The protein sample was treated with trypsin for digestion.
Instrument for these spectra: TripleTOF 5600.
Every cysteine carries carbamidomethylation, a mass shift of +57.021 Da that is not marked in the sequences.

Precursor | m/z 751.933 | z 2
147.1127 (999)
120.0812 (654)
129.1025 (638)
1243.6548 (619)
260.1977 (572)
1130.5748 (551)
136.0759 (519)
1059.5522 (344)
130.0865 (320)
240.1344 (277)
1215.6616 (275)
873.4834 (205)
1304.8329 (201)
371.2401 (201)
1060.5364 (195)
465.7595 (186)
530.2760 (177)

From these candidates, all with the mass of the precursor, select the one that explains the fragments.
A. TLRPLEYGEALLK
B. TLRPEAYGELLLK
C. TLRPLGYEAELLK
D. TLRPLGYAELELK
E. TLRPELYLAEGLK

A, peptide TLRPLEYGEALLK.

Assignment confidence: 0.99
Peak identities: 129.10 y1-H2O, 130.09 y1-NH3, 136.08 immonium Y, 147.11 y1, 260.20 y2, 371.24 b3, 465.76 b8(2+), 530.28 b9(2+), 873.48 b7, 1059.55 b9, 1130.57 b10, 1243.65 b11